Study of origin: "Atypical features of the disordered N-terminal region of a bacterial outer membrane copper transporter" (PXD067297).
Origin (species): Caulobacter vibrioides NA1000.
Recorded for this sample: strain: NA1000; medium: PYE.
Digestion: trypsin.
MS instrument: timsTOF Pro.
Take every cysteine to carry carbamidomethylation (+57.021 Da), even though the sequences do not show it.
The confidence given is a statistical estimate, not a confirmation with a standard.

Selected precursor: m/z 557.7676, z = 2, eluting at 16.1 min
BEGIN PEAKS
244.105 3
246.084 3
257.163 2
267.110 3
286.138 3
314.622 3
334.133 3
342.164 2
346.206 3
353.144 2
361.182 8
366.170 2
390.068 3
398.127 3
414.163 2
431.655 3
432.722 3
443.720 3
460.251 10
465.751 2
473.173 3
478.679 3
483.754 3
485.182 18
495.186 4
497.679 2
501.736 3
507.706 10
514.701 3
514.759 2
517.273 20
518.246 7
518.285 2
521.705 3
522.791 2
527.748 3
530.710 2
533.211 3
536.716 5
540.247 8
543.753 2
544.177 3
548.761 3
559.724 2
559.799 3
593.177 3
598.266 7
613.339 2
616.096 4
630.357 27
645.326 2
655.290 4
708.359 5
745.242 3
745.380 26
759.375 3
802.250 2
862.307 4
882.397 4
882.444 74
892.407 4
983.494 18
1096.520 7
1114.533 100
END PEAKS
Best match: MTHDLGVADR 99%
Modified residues: none
Chemical formula: C45H75N15O16S
Theoretical neutral mass: 1113.5237 Da
Precursor mass error: -2.7 ppm
Share of listed intensity explained: 67%
Bond coverage: 7 of 9
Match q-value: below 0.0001
Protein match: Glycosyltransferase (CCNA_01065, A0A0H3C5G2)
Location: 219-228
Organism: Caulobacter vibrioides
Measured neutral mass: 1113.521 Da
Order not fixed by the main ion series: A8-R10
What each peak is:
BEGIN PEAKS
244.105 3 = none
246.084 3 = none
257.163 2 = none
267.110 3 = none
286.138 3 = int DLG
314.622 3 = none
334.133 3 = none
342.164 2 = a3
346.206 3 = none
353.144 2 = none
361.182 8 = y3
366.170 2 = none
390.068 3 = none
398.127 3 = none
414.163 2 = none
431.655 3 = none
432.722 3 = y8-H2O 2+
443.720 3 = none
460.251 10 = y4
465.751 2 = none
473.173 3 = none
478.679 3 = none
483.754 3 = none
485.182 18 = b4
495.186 4 = none
497.679 2 = none
501.736 3 = none
507.706 10 = none
514.701 3 = none
514.759 2 = none
517.273 20 = y5
518.246 7 = none
518.285 2 = none
521.705 3 = none
522.791 2 = none
527.748 3 = none
530.710 2 = none
533.211 3 = none
536.716 5 = none
540.247 8 = none
543.753 2 = none
544.177 3 = none
548.761 3 = precursor-H2O 2+
559.724 2 = none
559.799 3 = none
593.177 3 = none
598.266 7 = b5
613.339 2 = none
616.096 4 = none
630.357 27 = y6
645.326 2 = none
655.290 4 = b6
708.359 5 = none
745.242 3 = none
745.380 26 = y7
759.375 3 = none
802.250 2 = none
862.307 4 = none
882.397 4 = none
882.444 74 = y8
892.407 4 = none
983.494 18 = y9
1096.520 7 = none
1114.533 100 = precursor
END PEAKS